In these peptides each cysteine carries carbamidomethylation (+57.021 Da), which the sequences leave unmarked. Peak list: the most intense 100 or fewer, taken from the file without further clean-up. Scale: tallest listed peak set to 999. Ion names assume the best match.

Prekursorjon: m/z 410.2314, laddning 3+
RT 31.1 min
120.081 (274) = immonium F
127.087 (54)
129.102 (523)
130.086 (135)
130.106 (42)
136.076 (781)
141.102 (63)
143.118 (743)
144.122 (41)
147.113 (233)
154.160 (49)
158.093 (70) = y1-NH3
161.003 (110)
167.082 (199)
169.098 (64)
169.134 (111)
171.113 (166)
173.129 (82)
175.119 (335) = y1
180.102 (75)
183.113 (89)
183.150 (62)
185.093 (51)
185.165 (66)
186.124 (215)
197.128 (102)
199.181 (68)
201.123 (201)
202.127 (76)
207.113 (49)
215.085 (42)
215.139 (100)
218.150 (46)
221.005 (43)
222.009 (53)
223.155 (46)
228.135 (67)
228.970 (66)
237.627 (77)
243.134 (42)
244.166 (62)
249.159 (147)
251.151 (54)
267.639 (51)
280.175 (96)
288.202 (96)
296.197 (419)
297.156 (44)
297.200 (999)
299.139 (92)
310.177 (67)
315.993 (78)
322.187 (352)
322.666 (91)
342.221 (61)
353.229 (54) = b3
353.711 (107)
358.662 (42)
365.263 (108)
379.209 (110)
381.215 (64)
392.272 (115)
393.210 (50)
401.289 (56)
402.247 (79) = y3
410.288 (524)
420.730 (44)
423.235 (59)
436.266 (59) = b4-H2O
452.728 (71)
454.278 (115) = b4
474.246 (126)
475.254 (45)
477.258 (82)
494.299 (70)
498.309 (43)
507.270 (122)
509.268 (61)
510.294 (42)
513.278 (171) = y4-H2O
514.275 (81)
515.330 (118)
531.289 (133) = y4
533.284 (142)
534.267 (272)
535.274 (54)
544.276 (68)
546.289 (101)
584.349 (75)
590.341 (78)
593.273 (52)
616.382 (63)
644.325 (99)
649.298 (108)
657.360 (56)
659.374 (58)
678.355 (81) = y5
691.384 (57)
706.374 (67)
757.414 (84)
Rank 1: RPVTPFEINR
Chance of being right: 90%
Close rivals: none
Mods: none; Precursor error: -0.0 ppm; Explained intensity: 11%; Bonds covered: 6 of 9; Neutral mass: 1227.672 Da

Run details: Sample conditions: organism: Metallosphaera javensis; material: whole cells; treatment: none (host monoculture). Enzyme: trypsin. Fragment spectra were generated by HCD and measured on Orbitrap Exploris 480.